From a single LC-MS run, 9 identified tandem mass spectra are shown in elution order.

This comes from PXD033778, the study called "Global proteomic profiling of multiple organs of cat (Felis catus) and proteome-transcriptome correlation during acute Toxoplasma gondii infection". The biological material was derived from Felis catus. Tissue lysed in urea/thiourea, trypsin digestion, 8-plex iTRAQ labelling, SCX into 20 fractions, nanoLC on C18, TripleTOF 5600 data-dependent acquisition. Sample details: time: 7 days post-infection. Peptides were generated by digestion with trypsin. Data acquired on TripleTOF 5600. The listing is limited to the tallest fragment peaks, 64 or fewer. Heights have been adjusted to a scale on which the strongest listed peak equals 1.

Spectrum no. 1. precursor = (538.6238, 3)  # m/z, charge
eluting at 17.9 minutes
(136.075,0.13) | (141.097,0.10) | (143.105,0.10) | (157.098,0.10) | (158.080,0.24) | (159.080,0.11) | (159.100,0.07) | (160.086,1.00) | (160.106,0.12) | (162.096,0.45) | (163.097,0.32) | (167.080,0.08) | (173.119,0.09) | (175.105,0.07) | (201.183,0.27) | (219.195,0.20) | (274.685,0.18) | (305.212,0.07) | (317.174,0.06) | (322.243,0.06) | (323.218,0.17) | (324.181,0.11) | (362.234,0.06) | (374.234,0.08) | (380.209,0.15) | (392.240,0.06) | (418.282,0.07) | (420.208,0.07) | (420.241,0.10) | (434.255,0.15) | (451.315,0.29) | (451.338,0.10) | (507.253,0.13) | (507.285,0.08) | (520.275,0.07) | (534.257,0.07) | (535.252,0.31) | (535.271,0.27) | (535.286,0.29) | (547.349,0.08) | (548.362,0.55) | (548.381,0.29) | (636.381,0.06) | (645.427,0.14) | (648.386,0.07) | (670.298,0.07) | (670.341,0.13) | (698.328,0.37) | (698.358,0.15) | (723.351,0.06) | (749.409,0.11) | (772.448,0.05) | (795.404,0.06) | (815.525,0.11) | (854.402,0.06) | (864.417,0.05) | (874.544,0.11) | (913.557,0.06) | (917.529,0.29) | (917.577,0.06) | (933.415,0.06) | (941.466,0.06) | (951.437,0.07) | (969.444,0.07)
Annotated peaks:
136.075,imm(Y)
274.685,y2^2+
305.212,whole tag
323.218,y3^2+
392.240,a1
420.241,b1
451.315,y1
535.271,b2
548.362,y2
645.427,y3
670.341,a3
698.328,b3
864.417,b5-H2O
951.437,b6-H2O
969.444,b6
Best candidate: (+304.21)-DDYPSSPPK(+304.21) (confident)
Calculated mass: 1612.8558 Da

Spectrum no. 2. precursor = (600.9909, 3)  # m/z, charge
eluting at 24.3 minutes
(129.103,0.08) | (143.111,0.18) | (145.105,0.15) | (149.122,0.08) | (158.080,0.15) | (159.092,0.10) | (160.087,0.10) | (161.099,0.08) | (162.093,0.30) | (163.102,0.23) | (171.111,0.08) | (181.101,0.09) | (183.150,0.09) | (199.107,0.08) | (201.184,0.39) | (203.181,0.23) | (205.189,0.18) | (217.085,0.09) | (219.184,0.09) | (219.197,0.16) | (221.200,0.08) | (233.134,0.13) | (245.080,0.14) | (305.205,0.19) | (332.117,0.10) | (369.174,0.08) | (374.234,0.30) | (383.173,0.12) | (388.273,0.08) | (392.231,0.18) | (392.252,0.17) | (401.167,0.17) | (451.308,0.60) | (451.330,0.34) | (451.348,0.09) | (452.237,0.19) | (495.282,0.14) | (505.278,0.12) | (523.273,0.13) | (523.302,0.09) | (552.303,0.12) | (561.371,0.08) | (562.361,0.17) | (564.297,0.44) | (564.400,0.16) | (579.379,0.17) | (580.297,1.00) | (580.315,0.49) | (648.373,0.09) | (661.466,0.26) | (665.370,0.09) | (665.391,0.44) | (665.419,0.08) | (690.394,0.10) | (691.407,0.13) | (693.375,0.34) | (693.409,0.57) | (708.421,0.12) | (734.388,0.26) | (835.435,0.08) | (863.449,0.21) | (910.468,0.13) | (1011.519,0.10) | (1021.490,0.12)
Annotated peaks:
392.252,b1
495.282,a2
505.278,b2-H2O
552.303,a3
561.371,y2-H2O
562.361,y2-NH3
579.379,y2
580.315,b3
708.421,y3
910.468,y5
1011.519,y6
Best candidate: (+304.21)-SMGLPTSDEQK(+304.21) (fairly confident)
Calculated mass: 1799.9549 Da

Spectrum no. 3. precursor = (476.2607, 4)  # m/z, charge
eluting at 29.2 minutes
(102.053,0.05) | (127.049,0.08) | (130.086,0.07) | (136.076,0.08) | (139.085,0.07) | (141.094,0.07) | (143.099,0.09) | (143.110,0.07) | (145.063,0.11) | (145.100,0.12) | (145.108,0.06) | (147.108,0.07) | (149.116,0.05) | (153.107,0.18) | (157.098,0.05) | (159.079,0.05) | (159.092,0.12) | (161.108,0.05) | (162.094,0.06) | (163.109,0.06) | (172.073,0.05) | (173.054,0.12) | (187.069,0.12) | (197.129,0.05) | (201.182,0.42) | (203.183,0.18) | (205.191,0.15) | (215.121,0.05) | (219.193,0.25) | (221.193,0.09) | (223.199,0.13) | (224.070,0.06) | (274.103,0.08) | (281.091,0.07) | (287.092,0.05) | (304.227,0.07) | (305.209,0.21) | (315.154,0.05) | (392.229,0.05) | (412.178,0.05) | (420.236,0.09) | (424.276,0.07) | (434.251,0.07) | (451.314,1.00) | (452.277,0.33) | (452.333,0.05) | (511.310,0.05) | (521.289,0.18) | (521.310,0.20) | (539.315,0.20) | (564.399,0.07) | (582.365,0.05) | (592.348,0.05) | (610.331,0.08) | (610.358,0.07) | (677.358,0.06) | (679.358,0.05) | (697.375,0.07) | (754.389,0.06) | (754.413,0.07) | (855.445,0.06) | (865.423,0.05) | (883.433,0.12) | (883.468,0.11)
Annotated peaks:
102.053,imm(E)
274.103,int. SGE
305.209,whole tag
424.276,a1
451.314,y1
452.277,b1
511.310,a2
521.310,b2-H2O
539.315,b2
564.399,y2
582.365,a3
592.348,b3-H2O
610.358,b3
679.358,b4-H2O
697.375,b4
754.413,b5
855.445,a6
865.423,b6-H2O
883.433,b6
Best candidate: (+304.21)-FSASGELGNGNIK(+304.21) (fairly confident)
Calculated mass: 1901.0468 Da

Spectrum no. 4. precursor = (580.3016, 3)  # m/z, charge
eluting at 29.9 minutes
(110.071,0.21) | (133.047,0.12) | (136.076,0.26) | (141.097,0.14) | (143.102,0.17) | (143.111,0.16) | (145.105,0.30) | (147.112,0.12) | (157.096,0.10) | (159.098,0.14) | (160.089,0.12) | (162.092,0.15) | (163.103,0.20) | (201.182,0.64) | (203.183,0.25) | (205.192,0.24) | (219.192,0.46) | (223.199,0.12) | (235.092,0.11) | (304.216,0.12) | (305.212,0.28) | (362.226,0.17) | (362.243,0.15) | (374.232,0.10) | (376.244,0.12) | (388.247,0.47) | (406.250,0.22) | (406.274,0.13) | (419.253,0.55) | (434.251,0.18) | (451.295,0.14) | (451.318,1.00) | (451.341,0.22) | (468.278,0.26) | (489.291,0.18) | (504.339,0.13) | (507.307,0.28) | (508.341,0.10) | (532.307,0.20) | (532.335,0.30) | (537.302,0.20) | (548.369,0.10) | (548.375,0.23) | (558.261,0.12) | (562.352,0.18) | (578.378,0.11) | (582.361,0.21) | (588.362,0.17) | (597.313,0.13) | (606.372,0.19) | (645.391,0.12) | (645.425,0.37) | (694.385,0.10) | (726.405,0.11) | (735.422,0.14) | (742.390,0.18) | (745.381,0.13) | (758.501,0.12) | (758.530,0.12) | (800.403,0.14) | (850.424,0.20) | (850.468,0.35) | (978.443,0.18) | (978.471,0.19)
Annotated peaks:
305.212,whole tag
451.318,y1
489.291,b2-H2O
507.307,b2
558.261,y6-H2O^2+
578.378,a3
582.361,y2
588.362,b3-H2O
606.372,b3
735.422,b4
742.390,y3
Best candidate: (+304.21)-TTVEDFC(+57.02)MK(+304.21) (confident)
Calculated mass: 1737.8891 Da

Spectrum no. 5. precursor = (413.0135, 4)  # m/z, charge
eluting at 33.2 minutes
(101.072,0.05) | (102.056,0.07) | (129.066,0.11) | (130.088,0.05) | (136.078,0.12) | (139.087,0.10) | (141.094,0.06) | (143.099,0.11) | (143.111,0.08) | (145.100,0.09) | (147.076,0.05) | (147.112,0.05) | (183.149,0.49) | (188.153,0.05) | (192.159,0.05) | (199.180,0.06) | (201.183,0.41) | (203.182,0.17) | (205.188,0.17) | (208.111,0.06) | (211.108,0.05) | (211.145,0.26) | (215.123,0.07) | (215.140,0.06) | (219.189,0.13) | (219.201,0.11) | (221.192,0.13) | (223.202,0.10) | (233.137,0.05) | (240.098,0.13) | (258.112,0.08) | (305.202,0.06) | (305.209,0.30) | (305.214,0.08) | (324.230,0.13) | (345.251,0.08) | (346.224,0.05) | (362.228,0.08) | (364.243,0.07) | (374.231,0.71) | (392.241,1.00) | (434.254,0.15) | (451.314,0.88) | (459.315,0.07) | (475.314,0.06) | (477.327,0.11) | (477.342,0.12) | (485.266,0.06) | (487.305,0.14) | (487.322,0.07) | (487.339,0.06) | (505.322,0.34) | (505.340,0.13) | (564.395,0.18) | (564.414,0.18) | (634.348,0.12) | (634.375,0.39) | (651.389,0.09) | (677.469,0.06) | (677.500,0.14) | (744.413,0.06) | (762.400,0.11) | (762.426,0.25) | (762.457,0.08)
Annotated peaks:
101.072,imm(Q)
102.056,imm(E)
305.209,whole tag
364.243,a1
392.241,b1
451.314,y1
477.327,a2
487.322,b2-H2O
505.322,b2
564.395,y2
634.375,b3
677.469,y3
744.413,b4-H2O
762.426,b4
Best candidate: (+304.21)-SIEQPILLK(+304.21) (confident)
Calculated mass: 1648.0385 Da

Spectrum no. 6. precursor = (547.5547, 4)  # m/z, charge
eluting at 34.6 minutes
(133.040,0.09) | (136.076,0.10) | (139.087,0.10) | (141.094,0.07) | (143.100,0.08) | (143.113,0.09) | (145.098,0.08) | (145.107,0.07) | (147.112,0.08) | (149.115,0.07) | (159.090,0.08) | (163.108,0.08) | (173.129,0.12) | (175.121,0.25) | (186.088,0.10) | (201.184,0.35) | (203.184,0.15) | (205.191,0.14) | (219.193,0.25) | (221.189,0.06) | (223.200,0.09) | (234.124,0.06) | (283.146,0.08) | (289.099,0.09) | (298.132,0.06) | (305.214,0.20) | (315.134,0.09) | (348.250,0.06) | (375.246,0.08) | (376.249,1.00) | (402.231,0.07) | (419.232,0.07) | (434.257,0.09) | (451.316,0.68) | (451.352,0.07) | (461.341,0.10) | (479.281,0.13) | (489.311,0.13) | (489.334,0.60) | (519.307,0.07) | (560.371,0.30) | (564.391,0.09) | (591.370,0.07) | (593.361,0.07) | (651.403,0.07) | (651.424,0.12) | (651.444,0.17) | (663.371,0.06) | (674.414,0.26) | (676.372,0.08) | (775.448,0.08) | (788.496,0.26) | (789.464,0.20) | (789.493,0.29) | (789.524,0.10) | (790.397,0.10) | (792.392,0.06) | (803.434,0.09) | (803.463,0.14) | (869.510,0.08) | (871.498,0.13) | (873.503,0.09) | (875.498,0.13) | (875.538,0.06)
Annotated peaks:
305.214,whole tag
348.250,a1
376.249,b1
451.316,y1
461.341,a2
489.334,b2
560.371,b3
564.391,y2
651.444,y3
674.414,b4
803.463,b5
Best candidate: (+304.21)-AIANEC(+57.02)QANFISIK(+304.21) (confident)
Calculated mass: 2186.1979 Da

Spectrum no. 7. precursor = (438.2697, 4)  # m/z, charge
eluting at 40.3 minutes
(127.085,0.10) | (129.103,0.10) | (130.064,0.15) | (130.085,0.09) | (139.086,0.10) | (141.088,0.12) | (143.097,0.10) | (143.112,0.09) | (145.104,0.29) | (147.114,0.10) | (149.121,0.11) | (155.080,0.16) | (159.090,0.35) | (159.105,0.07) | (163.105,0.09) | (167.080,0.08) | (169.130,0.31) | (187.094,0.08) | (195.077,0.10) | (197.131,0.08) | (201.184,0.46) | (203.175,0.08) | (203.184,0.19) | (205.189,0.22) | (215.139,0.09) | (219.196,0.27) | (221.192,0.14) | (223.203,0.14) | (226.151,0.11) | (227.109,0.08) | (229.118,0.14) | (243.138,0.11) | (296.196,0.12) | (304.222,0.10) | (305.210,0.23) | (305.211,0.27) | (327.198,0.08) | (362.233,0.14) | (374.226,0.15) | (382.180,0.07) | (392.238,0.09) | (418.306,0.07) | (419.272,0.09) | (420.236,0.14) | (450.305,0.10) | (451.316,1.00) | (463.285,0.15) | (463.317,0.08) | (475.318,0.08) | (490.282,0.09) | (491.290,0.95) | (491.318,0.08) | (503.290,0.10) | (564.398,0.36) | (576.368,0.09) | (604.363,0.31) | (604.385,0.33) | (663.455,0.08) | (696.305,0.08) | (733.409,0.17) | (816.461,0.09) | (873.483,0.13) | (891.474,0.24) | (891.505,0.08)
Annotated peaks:
159.090,imm(W)
296.196,int. PVV
305.211,whole tag
450.305,y6-NH3^2+
451.316,y1
491.290,b1
564.398,y2
576.368,a2
604.385,b2
663.455,y3
733.409,b3
816.461,b4-H2O
873.483,b5-H2O
891.474,b5
Best candidate: (+304.21)-WIETGPVVLK(+304.21) (confident)
Calculated mass: 1749.0650 Da

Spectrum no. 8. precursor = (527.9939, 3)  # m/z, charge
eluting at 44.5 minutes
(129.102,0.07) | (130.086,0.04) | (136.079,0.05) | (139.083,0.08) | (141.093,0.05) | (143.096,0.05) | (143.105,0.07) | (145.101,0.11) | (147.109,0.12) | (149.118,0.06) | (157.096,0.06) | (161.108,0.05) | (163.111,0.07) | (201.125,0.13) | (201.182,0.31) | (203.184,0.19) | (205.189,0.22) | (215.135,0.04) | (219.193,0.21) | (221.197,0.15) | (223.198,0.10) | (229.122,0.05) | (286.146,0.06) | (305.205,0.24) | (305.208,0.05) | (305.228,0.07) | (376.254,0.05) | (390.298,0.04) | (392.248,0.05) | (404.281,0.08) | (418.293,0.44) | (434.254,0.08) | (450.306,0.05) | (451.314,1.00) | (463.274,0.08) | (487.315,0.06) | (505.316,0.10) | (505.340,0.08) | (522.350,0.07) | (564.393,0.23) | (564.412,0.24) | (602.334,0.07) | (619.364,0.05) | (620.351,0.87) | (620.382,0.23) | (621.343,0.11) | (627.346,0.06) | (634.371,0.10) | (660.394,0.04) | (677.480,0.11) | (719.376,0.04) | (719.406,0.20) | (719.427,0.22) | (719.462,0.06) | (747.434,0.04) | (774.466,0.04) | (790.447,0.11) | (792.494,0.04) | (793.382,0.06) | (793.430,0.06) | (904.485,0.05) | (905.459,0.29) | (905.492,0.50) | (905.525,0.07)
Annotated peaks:
305.208,whole tag
390.298,a1
418.293,b1
451.314,y1
487.315,b2-H2O
505.316,b2
564.412,y2
602.334,b3-H2O
620.351,b3
677.480,y3
719.427,b4
790.447,b5
792.494,y4
905.492,b6
Best candidate: (+304.21)-ISDVADLLK(+304.21) (confident)
Calculated mass: 1580.9599 Da

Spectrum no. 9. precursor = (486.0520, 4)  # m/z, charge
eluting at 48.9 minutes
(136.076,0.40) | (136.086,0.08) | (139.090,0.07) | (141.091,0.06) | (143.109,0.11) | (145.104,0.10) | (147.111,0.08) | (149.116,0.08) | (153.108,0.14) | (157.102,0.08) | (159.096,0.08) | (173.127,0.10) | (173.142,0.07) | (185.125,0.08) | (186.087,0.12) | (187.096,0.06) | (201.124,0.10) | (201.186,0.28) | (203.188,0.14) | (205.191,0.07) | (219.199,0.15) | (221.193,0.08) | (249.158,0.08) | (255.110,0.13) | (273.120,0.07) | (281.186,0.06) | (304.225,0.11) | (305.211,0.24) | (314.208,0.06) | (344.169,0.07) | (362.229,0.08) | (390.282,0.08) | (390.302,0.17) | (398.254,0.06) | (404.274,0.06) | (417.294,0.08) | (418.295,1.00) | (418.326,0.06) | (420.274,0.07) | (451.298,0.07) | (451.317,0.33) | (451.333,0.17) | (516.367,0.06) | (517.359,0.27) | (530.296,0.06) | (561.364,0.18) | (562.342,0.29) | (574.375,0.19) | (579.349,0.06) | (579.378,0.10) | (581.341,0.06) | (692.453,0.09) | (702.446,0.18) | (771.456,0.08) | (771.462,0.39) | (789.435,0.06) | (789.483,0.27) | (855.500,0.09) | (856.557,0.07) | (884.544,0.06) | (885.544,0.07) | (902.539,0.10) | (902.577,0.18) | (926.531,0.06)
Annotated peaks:
136.076,imm(Y)
173.127,int. SI-CO
186.087,int. GQ
201.124,int. SI
255.110,int. GQS-H2O
273.120,int. GQS
305.211,whole tag
314.208,int. SII
390.302,a1
418.295,b1
451.317,y1
517.359,b2
561.364,y2-H2O
562.342,y2-NH3
574.375,b3
579.378,y2
692.453,y3
702.446,b4
771.462,b5-H2O
789.483,b5
884.544,b6-H2O
885.544,b6-NH3
902.577,b6
Best candidate: (+304.21)-LVGQSIIAYLQK(+304.21) (confident)
Calculated mass: 1940.1920 Da